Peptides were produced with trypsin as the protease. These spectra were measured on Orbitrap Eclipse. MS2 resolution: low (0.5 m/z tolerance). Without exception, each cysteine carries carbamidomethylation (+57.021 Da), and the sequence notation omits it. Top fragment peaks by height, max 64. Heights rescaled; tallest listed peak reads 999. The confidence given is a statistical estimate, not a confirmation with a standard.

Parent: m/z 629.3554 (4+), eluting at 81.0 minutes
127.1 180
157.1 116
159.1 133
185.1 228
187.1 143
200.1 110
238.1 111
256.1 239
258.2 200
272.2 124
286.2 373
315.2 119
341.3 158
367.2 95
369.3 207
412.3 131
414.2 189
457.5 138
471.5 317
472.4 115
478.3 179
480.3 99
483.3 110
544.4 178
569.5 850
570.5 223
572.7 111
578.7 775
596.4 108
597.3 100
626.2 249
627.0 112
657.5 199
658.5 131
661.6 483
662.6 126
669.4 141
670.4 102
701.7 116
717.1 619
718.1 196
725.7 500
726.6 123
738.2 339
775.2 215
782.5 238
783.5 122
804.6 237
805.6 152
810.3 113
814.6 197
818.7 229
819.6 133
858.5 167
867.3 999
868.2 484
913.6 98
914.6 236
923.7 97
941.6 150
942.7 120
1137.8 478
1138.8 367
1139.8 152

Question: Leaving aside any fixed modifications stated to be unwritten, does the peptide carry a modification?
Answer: No modifications to list.

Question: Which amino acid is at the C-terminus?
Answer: R (arginine).

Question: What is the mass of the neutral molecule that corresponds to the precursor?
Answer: Neutral mass = 4 × (m/z − 1.00728) = 2513.392 Da.

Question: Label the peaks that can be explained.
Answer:
272.2,y2 +PR
544.4,y5 +SGK
657.5,y6 +I
804.6,y7 +F
941.6,y8 +H
471.5,y8²⁺
1137.8,y10 +PV
569.5,y10²⁺
626.2,y11²⁺ +L
661.6,y12²⁺ +A
725.7,y13²⁺ +Q
775.2,y14²⁺ +V
818.7,y15²⁺ +S
867.3,y16²⁺ +P
578.7,y16³⁺
923.7,y17²⁺ +L
286.2,b2 +VW
414.2,b3 +Q
669.4,b6 +PSA
782.5,b7 +L
738.2,b14²⁺
258.2,a2
483.3,a4
159.1,Imm-W
783.5,b7 isotope
805.6,y7 isotope
1138.8,y10 isotope

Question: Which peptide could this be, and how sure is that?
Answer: VWQPSALPSVQALPVHFISGKPR (99%)

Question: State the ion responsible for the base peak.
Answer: Identity of m/z 867.3: y16²⁺ - the last 16 residues (PSVQALPVHFISGKPR), charge 2+.